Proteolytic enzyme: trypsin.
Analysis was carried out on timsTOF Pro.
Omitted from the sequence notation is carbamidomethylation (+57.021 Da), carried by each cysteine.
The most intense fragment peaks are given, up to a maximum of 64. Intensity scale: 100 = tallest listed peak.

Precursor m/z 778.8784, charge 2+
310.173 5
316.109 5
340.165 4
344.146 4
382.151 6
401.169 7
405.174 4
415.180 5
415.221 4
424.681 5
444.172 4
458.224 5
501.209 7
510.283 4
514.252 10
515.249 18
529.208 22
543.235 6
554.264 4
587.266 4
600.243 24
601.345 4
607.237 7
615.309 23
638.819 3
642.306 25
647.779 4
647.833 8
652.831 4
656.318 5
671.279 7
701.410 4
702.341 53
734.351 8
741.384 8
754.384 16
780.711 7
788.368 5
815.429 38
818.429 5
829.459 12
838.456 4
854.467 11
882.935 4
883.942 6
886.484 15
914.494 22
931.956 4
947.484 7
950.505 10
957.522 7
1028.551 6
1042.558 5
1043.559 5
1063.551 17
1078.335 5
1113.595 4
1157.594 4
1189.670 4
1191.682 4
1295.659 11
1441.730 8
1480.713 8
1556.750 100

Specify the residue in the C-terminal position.
Arginine, i.e. R.

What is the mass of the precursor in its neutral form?
Subtract 1.00728 from the m/z and multiply the result by 2: 1555.742 Da.

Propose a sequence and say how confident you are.
1) DFHEAAGEVAGAINR, probability 99%

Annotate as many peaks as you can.
| m/z | ion |
|---|---|
| 601.345 | y6+ |
| 829.459 | y8+ |
| 886.484 | y9+ |
| 957.522 | y10+ |
| 1028.551 | y11+ |
| 1157.594 | y12+ |
| 647.833 | y13++ |
| 1441.730 | y14+ |
| 529.208 | b4+ |
| 600.243 | b5+ |
| 671.279 | b6+ |
| 638.819 | y13-H2O++ |
| 382.151 | b3-H2O+ |
| 501.209 | a4+ |
| 1556.750 | precursor+ |
Looks chimeric with: VVDEAQVLSPDVER, 2+, precursor 778.40. Ions: b5+ 514.252, b7+ 741.384, y7+ 815.429, b8+ 854.467, y8+ 914.494, y9+ 1042.558, y10+ 1113.595